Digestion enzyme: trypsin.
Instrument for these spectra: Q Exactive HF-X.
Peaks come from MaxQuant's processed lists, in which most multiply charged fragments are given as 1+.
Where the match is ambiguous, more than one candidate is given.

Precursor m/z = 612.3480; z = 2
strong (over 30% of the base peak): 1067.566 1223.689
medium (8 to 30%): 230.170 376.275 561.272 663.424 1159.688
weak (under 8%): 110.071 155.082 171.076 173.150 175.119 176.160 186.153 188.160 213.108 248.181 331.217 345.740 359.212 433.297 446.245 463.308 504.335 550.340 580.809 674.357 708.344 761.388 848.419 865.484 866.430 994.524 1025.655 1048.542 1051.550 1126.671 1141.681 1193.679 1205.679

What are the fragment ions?
  230.170 intact tag
  331.217 a1
  359.212 b1
  376.275 y1
  446.245 b2
  463.308 y2
  550.340 y3
  561.272 b3
  663.424 y4
  674.357 b4
  761.388 b5
  848.419 b6
  865.484 y6
  1223.689 p

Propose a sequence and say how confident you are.
(tmt)-ESDLSSK(tmt) (0.99)

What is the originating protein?
Kinectin (KTN1, Q86UP2), residues 953 to 959.

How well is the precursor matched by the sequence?
Against the calculated m/z of 612.3478, the error is +0.3 ppm.

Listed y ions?
y1, y2, y3, y4 and y6.

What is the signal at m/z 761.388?
mz=761.388; ion=b5; description=the first 5 residues (ESDLS), charge 1+